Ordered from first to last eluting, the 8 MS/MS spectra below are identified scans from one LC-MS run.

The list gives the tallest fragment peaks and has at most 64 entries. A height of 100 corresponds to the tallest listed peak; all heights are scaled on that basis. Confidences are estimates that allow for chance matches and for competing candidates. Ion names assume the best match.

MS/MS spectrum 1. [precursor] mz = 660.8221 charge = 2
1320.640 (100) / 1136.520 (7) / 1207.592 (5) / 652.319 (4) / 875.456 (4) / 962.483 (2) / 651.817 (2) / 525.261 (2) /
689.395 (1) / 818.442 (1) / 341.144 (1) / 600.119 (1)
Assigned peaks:
341.144: b4-H2O
525.261: y9 2+
651.817: prec-H2O 2+
652.319: prec-NH3 2+
689.395: y5
818.442: y6
875.456: y7
962.483: y8
1207.592: y11
1320.640: prec
Assignment: [Acetyl]-AASSSGEKEKER
Posterior probability: 0.99
Elemental formula: C52H89N17O23
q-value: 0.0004
Residues whose order the peaks leave open: A2-S3, K8-R12

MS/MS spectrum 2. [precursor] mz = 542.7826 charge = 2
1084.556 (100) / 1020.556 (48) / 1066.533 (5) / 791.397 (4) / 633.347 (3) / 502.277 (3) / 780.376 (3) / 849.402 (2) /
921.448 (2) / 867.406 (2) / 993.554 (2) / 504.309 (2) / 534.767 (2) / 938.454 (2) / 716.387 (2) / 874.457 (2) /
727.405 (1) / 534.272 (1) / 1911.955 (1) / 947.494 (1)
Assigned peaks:
504.309: b4
534.272: prec-NH3 2+
633.347: b5
716.387: b6-CH4SO
780.376: b6
791.397: y7
849.402: b7-H2O
867.406: b7
874.457: b8-CH4SO
938.454: b8
947.494: y8
1084.556: prec
Assignment: HRPLEM[Oxidation]SAK
Posterior probability: 0.90
Elemental formula: C45H77N15O14S
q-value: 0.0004
Residues whose order the peaks leave open: P3-L4

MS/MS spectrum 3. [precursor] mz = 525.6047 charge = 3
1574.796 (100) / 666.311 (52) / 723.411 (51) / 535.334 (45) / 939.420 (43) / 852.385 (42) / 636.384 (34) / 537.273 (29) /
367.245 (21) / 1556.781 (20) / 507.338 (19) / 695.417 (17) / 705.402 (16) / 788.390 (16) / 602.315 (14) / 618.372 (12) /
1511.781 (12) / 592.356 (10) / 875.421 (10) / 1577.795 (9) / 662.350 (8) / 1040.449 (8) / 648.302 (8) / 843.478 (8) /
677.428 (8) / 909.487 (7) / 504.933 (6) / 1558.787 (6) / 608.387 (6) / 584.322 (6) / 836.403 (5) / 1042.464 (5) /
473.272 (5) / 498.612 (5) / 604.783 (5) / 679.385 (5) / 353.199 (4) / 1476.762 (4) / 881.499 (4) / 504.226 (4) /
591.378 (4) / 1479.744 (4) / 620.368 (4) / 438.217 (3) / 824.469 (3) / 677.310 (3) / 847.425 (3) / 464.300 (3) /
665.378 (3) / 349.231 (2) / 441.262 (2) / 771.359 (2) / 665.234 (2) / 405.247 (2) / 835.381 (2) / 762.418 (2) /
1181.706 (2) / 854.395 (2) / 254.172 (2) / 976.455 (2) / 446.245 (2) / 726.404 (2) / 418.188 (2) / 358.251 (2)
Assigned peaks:
349.231: b3-H2O
353.199: b7-H2O 2+
367.245: b3
418.188: y6-NH3 2+
446.245: b8-H2O 2+
464.300: b4
473.272: y4-CH4SO
507.338: a5
535.334: b5
537.273: y4
602.315: y5-CH4SO
604.783: y10 2+
608.387: a6
618.372: b6-H2O
636.384: b6
648.302: y5-H2O
666.311: y5
695.417: a7
705.402: b7-H2O
723.411: b7
788.390: y6-CH4SO
852.385: y6
875.421: y7-CH4SO
881.499: a8
909.487: b8
939.420: y7
1574.796: prec
Assignment: RPLPATSWEDM[Oxidation]KK
Posterior probability: 0.99
Elemental formula: C69H111N19O21S
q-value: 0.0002
Residues whose order the peaks leave open: R1-L3, D10-K13

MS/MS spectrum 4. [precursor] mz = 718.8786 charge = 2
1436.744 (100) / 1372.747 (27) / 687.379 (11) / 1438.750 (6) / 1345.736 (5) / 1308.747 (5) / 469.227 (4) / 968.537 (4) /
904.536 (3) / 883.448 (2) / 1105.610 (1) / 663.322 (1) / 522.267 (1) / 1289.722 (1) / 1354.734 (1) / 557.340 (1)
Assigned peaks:
469.227: b4
522.267: y4
557.340: y5-CH4SO
904.536: y8-CH4SO
968.537: y8
1105.610: y9
1289.722: y11
Assignment: M[Oxidation]LAHPLHVISM[Oxidation]R
Posterior probability: 0.90
Elemental formula: C62H105N19O16S2
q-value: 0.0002
Residues whose order the peaks leave open: L2-A3, P5-V8, I9-R12

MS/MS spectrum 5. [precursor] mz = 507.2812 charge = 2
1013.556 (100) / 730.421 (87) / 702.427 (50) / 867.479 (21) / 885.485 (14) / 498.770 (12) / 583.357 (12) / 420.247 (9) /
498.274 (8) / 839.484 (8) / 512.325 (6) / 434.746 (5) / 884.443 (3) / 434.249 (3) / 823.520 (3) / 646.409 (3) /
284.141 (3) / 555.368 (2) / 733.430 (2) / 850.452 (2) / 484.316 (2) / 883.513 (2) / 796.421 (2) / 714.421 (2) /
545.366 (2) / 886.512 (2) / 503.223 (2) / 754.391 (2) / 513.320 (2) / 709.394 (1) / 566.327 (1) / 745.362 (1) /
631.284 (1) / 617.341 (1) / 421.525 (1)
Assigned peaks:
284.141: y2
434.249: b7 2+
498.274: prec-H2O 2+
498.770: prec-NH3 2+
512.325: b4
566.327: b5-NH3
583.357: b5
631.284: y5
702.427: a6
730.421: b6
839.484: a7
850.452: b7-NH3
867.479: b7
1013.556: prec
Assignment: IRLEAFHQ
Posterior probability: 0.99
Elemental formula: C46H72N14O12
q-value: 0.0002
Residues whose order the peaks leave open: I1-L3

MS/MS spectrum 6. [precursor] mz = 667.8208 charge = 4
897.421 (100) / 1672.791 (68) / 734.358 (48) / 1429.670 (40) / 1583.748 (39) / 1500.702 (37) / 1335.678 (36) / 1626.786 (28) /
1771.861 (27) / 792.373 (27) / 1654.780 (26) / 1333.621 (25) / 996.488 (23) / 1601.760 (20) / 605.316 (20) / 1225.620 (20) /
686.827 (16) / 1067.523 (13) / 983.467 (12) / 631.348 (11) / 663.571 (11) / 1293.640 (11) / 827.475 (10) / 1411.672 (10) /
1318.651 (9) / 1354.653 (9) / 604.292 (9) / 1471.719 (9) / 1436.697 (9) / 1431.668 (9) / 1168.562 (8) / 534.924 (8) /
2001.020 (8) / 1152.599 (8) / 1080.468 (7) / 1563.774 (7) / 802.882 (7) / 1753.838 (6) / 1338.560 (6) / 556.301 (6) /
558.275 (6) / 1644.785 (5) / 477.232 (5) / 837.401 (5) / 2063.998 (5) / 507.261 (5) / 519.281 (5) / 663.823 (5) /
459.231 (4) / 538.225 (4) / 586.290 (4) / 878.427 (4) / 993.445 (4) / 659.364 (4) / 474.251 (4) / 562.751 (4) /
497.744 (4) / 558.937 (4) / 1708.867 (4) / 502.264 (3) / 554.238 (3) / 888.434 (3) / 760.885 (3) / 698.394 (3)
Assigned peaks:
477.232: b14 3+
558.275: b17 3+
605.316: y5
631.348: b6
663.571: prec-NH3 4+
663.823: prec-NH3 4+ isotope
686.827: b13 2+
734.358: y6
792.373: b16-H2O 2+
827.475: b8
897.421: y7
996.488: y8
1067.523: y9
1168.562: y10
1225.620: b12
1354.653: b13-H2O
1411.672: b14-H2O
1429.670: b14
1500.702: b15
1583.748: b16-H2O
1601.760: b16
1654.780: b17-H2O
1672.791: b17
1753.838: b18-H2O
1771.861: b18
2063.998: b20
Assignment: STRSAKPVGPEDM[Oxidation]GATAVYELDTEK
Posterior probability: 0.90
Elemental formula: C112H182N30O43S
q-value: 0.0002
Residues whose order the peaks leave open: S1-K6, P7-V8, G9-D12, L21-K25

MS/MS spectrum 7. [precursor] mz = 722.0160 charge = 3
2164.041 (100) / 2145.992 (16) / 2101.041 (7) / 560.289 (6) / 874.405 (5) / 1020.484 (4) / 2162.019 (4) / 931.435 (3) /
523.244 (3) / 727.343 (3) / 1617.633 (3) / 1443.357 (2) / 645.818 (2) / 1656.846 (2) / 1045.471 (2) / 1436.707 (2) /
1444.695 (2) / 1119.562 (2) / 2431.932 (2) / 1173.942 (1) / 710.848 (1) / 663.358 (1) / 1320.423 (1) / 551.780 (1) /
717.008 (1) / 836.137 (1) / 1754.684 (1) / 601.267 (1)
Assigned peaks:
523.244: y8 2+
551.780: b9-NH3 2+
560.289: b9 2+
645.818: b11 2+
710.848: b12-NH3 2+
727.343: y5
874.405: y6
931.435: y7
1020.484: b8
1045.471: y8
1119.562: b9
2164.041: prec
Assignment: KKEYLNEDVNGFM[Oxidation]EYLR
Posterior probability: 0.90
Elemental formula: C96H146N24O31S
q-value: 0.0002
Residues whose order the peaks leave open: K1-D8, M13-R17

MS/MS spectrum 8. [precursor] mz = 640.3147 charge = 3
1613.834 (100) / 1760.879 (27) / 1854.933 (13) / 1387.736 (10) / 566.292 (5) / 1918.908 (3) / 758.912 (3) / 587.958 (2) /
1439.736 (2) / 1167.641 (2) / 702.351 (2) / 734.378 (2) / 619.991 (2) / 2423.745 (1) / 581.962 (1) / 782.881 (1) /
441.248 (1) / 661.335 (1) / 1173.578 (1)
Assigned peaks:
441.248: y3
1167.641: y9
1387.736: y11
1613.834: y13
1760.879: y14
Assignment: SAM[Oxidation]PEGYVQERTIFFK
Posterior probability: 0.90
Elemental formula: C87H131N21O26S
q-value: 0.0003
Residues whose order the peaks leave open: S1-A2, P4-E5, G6-Y7, V8-I13, F14-K16

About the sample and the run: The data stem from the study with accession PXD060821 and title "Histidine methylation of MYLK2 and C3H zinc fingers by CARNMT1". Organisms in this study: Caenorhabditis elegans and Homo sapiens. Acetone-precipitated or gel-excised proteins, reduced/alkylated, trypsin or Lys-C digested, ZipTip C18 cleanup; nanoElute C18 Aurora column, 30 min gradient, timsTOF Pro DDA top 10. Conditions of this sample: strain: Flp-In T-REx 293 (HEK293-derived). Proteins were digested with trypsin. Note that the instrument was timsTOF Pro.